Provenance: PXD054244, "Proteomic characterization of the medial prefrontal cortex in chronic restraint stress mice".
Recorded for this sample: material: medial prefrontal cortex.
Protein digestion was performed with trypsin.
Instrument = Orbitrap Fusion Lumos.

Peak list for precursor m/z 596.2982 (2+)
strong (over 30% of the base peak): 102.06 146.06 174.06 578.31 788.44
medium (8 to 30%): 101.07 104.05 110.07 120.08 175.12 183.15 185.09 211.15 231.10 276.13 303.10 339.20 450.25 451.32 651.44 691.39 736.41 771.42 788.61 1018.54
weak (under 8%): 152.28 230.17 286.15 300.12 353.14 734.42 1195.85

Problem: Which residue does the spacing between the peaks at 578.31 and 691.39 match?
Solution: Gap of 113.08 observed, consistent with residue mass 113.08 for leucine or isoleucine (L/I).

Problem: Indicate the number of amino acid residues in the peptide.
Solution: Number of residues: 9.

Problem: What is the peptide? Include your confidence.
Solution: [Acetyl]-METPLQFQR
Match confidence: 99%
Also possible: none close

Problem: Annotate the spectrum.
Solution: {"101.07": "immonium Q", "102.06": "immonium E", "104.05": "immonium M", "120.08": "immonium F", "146.06": "a1", "174.06": "b1", "175.12": "y1", "183.15": "int(PL-28)", "211.15": "int(PL)", "231.10": "int(ET)", "276.13": "int(QF)", "286.15": "y2-17", "303.10": "b2", "339.20": "int(PLQ)", "450.25": "y3", "578.31": "y4", "691.39": "y5", "771.42": "y6-17", "788.44": "y6", "1018.54": "y8"}

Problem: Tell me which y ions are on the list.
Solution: y1, y3, y4, y5, y6 and y8.

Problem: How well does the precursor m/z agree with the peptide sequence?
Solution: Theoretical m/z 596.2950; mass error +5.4 ppm.

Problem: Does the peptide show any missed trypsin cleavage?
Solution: None present.